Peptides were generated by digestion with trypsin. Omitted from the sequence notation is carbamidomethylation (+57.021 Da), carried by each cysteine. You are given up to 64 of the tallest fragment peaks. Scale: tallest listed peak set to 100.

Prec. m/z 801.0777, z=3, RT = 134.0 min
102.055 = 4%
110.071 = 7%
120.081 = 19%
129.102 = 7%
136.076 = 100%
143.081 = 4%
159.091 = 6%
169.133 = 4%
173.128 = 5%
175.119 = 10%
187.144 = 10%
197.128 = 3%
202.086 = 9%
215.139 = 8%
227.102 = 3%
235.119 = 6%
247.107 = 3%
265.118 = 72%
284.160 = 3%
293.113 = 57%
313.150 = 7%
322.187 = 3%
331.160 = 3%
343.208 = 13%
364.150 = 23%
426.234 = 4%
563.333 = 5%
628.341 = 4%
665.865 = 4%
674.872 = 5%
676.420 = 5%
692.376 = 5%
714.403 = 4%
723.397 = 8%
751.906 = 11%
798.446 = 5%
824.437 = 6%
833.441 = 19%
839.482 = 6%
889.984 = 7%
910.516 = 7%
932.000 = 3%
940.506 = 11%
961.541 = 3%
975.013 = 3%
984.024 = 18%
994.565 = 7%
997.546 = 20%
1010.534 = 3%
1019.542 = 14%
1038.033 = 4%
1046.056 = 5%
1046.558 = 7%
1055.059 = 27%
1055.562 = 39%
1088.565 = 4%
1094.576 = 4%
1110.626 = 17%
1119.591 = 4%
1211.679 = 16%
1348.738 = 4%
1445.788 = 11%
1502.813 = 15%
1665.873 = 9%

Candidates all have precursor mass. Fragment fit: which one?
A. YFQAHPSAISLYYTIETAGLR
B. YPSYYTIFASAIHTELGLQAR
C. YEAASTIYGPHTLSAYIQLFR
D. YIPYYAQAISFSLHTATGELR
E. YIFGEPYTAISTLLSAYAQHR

Chosen: C (YEAASTIYGPHTLSAYIQLFR). Compare the matched b and y ions: 3 for A, 2 for B, 25 for C, 5 for D and 2 for E.

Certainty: very high
Labelled peaks:
* 175.119 = y1 +R
* 322.187 = y2 +F
* 563.333 = y4 +QL
* 676.420 = y5 +I
* 839.482 = y6 +Y
* 910.516 = y7 +A
* 997.546 = y8 +S
* 1110.626 = y9 +L
* 1211.679 = y10 +T
* 1348.738 = y11 +H
* 674.872 = y11++
* 1445.788 = y12 +P
* 723.397 = y12++
* 1502.813 = y13 +G
* 751.906 = y13++
* 1665.873 = y14 +Y
* 833.441 = y14++
* 889.984 = y15++ +I
* 940.506 = y16++ +T
* 984.024 = y17++ +S
* 1019.542 = y18++ +A
* 1055.059 = y19++ +A
* 1119.591 = y20++ +E
* 293.113 = b2 +YE
* 364.150 = b3 +A
* 665.865 = y11-H2O++
* 824.437 = y14-H2O++
* 932.000 = y16-NH3++
* 975.013 = y17-H2O++
* 1010.534 = y18-H2O++
* 1046.056 = y19-H2O++
* 265.118 = a2
* 143.081 = int. AA
* 187.144 = int. TI-CO
* 197.128 = int. TI-H2O
* 215.139 = int. TI
* 235.119 = int. PH
* 331.160 = int. AAST
* 102.055 = imm E
* 110.071 = imm H
* 120.081 = imm F
* 136.076 = imm Y
* 1046.558 = y19-H2O++ iso1
* 1055.562 = y19++ iso1